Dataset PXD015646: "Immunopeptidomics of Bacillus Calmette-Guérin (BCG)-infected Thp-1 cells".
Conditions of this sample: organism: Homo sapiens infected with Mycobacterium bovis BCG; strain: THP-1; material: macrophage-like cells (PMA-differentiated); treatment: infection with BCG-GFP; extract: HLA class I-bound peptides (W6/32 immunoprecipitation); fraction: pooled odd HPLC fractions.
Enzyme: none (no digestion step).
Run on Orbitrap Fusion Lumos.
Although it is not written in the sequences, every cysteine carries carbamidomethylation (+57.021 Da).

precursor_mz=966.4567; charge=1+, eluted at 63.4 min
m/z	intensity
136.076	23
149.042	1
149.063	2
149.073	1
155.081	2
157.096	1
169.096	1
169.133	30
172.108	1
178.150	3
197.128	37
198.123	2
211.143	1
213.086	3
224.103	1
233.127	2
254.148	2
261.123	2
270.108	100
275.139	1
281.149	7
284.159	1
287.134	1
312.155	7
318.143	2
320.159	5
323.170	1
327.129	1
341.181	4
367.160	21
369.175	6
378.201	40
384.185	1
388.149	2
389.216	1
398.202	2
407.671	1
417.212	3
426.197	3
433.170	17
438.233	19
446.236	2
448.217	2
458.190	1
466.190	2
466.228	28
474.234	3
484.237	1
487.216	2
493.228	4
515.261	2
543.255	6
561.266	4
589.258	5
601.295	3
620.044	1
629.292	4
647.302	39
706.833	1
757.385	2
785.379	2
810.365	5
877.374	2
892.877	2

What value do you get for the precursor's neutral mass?
965.449 Da, calculated as (m/z − 1.00728) × 1.

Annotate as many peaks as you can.
136.08 -> Imm-Y, 157.10 -> b(2), 270.11 -> PGD internal, 281.15 -> y(2), 312.16 -> DPV internal, 318.14 -> GYP internal, 320.16 -> b(3), 367.16 -> PGDP internal, 369.18 -> GDPV internal, 378.20 -> y(3), 389.22 -> a(4), 417.21 -> b(4), 433.17 -> YPGD internal, 446.24 -> a(5), 466.23 -> PGDPV internal, 474.23 -> b(5), 493.23 -> y(4), 561.27 -> a(6), 589.26 -> b(6), 629.29 -> y(6)-H2O, 647.30 -> y(6), 757.39 -> a(8), 785.38 -> b(8), 810.37 -> y(7)

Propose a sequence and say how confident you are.
VGYPGDPVY (prob. 99%)

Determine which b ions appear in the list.
b2, b3, b4, b5, b6 and b8.

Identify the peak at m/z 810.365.
The ion y(7) accounts for m/z 810.365: the last 7 residues (YPGDPVY), charge 1+.